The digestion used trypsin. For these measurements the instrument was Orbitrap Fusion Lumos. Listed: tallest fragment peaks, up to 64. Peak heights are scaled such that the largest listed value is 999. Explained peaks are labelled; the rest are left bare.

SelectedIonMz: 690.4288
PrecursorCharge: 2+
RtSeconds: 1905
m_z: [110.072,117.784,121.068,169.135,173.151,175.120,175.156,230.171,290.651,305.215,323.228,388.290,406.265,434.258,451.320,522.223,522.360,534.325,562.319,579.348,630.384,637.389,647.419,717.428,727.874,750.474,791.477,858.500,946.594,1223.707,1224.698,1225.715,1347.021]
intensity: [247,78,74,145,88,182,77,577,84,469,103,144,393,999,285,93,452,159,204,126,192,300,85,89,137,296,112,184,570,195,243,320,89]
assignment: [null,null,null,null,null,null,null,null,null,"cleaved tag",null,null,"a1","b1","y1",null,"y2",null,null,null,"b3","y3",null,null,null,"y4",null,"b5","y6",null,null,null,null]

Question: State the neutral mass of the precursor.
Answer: Result 1378.843 Da; calc: (m/z − 1.00728) × 2.

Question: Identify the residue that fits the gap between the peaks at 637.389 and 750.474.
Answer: The difference is 113.085, which corresponds to leucine or isoleucine (L/I), residue mass 113.084.

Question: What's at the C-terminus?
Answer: Lysine (K).

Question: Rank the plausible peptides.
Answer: [TMTpro]-EPVLDAK[TMTpro] (confidence 98%)

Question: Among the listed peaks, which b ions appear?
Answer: b1, b3 and b5.